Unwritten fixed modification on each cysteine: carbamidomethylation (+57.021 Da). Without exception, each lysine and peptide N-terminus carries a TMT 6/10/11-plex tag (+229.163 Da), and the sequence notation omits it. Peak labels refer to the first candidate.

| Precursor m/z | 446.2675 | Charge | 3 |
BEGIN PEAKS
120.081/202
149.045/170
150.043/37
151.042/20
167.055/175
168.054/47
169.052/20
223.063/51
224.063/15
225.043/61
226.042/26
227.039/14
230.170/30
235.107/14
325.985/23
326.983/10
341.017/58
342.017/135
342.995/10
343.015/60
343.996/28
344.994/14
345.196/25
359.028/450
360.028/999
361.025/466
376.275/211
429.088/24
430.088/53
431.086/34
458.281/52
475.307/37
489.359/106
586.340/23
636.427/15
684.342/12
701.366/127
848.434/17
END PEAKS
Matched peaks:
376.275,y1 +K
489.359,y2 +I
636.427,y3 +F
345.196,b1 +D
458.281,b2 +L
586.340,b3 +Q
701.366,b4 +D
848.434,b5 +F
684.342,b4-NH3
120.081,immonium F
230.170,intact tag
Sequence: DLQDFIK
Certainty: near certain
Other possibilities: none
Modifications: only the fixed ones
Calculated monoisotopic mass: 1335.7804 Da
Error: +0.2 ppm
Matched intensity: 21%
Bond coverage: 6 of 6
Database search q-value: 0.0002
Precursor neutral mass: 1335.781 Da

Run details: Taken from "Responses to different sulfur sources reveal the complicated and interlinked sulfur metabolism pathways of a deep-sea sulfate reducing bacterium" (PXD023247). The biological material was derived from Oceanidesulfovibrio marinus. The sample: run type: fraction series; strain: CS1; material: cells. Digest: trypsin. Acquisition details: instrument Q Exactive Plus, fragmentation HCD.